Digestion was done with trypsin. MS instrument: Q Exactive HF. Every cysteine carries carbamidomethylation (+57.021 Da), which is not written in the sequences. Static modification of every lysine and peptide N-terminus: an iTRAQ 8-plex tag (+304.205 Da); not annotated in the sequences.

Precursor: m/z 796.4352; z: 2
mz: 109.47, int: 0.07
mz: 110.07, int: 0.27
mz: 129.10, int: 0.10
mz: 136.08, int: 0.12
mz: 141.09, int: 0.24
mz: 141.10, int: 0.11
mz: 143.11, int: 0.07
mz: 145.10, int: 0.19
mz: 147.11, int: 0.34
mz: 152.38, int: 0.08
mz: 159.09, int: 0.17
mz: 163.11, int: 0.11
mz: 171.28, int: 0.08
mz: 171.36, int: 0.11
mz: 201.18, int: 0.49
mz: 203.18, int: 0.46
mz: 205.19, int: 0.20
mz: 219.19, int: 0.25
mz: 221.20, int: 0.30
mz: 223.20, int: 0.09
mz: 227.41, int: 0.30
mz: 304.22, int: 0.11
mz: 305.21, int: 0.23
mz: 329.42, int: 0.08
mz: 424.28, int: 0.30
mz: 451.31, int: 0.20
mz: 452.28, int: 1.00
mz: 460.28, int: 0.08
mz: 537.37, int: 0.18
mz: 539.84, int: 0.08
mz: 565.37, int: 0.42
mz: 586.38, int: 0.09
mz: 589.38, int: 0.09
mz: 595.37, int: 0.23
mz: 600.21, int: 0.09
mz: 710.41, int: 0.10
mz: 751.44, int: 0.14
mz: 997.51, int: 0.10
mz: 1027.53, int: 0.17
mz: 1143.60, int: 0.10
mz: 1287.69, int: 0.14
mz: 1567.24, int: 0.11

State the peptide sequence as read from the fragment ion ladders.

Neutral precursor mass: 1590.856 Da, from m/z 796.4352 at charge 2+.

y ladder, starting at 19.018 for water plus a proton, read from the C-terminus:
y1 451.31: +432.29 = K(+304.21)
y3 595.37: +144.06 = a mass that would fit G + S
y4 710.41: +115.04 = D
y6 1027.53: +317.12 = a mass that would fit M + W
Subtracting the last y ion from MH+: 564.33 = a mass that would fit L/I + M(+15.99), or P + Y, after taking off the terminal +304.21

Take a proton (1.007) as the start and read the b series from the N-terminus:
b1 452.28: +451.27 = F with the terminal +304.21
b2 565.37: +113.09 = L/I
b3 751.44: +186.07 = W
b5 997.51: +246.07 = a mass that would fit D + M
Subtracting water and the last b ion from MH+: 576.34 = a gap (residues unknown)

Across the two ladders, b 751.44 to the complement of y 710.41: 131.02 = M

Putting the steps together: FLWMD{144.06}K. This is not a full sequence. Each L may be isoleucine.

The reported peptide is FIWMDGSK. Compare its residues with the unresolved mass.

144.06 Da is GS, whose residues add up to 144.053.
Total: 1590.869 Da calculated, 1590.856 Da from the precursor.

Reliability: 99%
Assignments:
159.09  immonium W
424.28  a1
451.31  y1
452.28  b1
537.37  a2
565.37  b2
595.37  y3
710.41  y4
751.44  b3
997.51  b5
1027.53  y6